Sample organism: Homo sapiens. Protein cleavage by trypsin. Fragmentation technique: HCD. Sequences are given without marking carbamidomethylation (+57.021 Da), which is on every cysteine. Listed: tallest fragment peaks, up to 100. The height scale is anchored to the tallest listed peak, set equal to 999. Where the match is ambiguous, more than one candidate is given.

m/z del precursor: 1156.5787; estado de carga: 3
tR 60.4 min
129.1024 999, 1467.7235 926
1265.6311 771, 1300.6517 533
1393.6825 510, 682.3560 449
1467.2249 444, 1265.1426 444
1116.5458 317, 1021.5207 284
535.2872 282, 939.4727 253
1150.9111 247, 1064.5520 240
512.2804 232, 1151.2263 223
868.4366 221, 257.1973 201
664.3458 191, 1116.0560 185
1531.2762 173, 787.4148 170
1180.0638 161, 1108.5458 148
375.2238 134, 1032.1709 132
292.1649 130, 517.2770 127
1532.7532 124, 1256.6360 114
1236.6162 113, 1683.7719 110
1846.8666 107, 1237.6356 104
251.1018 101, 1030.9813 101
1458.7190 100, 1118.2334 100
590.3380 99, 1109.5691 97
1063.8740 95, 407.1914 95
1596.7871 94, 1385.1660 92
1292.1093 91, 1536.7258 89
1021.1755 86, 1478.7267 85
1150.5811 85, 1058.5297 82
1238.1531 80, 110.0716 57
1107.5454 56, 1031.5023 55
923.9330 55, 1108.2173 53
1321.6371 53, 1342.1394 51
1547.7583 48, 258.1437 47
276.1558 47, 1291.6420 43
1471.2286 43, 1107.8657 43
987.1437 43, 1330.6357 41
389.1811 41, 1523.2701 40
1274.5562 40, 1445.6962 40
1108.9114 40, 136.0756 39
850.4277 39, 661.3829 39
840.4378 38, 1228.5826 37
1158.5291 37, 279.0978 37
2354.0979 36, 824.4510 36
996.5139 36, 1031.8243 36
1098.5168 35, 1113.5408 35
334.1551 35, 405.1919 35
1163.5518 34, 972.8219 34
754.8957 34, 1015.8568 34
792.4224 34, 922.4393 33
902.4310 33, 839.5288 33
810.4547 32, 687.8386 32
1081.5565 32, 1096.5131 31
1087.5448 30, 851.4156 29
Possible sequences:
#1 DYKKFWAGLQGLTIYFYNSNRDFQHVEK (0.99)
Modified residues: none | Monoisotopic mass: 3466.7099 Da | Bonds covered: 22 of 27 | Source protein: Signal-transducing adaptor protein 2 (STAP2, Q9UGK3) | Measured neutral mass: 3466.714 Da
Marked peaks:
* 110.07 = imm(H)
* 129.10 = y1-H2O
* 136.08 = imm(Y)
* 251.10 = a2
* 257.20 = internal-KK
* 258.14 = y2-H2O
* 276.16 = y2
* 279.10 = b2
* 292.16 = internal-YK
* 334.16 = internal-FW
* 375.22 = y3
* 389.18 = b3-H2O
* 405.19 = internal-FWA
* 407.19 = b3
* 512.28 = y4
* 517.28 = b4-H2O
* 535.29 = b4
* 664.35 = b5-H2O
* 682.36 = b5
* 754.90 = b13++
* 787.41 = y6
* 840.44 = a6
* 850.43 = b6-H2O
* 851.42 = b6-NH3
* 868.44 = b6
* 902.43 = y7
* 922.44 = b7-NH3
* 923.93 = y14++
* 939.47 = b7
* 1021.18 = y25+++
* 1030.98 = y16++
* 1058.53 = y8
* 1063.87 = y26+++
* 1087.54 = y17++
* 1107.55 = y18-NH3++
* 1109.57 = b9
* 1116.06 = y18++
* 1118.23 = y27+++
* 1150.58 = prec-H2O+++
* 1150.91 = prec-NH3+++
* 1180.06 = y19++
* 1236.62 = y20++
* 1237.64 = b10
* 1256.64 = y21-NH3++
* 1265.14 = y21++
* 1291.64 = y22-H2O++
* 1292.11 = y22-NH3++
* 1300.65 = y22++
* 1385.17 = y23-NH3++
* 1393.68 = y23++
* 1458.72 = y24-NH3++
* 1467.22 = y24++
* 1467.72 = y24++ M+1
* 1478.73 = b24++
* 1531.28 = y25++
* 1536.73 = y12
* 1596.79 = b26++
* 1683.77 = y13
* 1846.87 = y14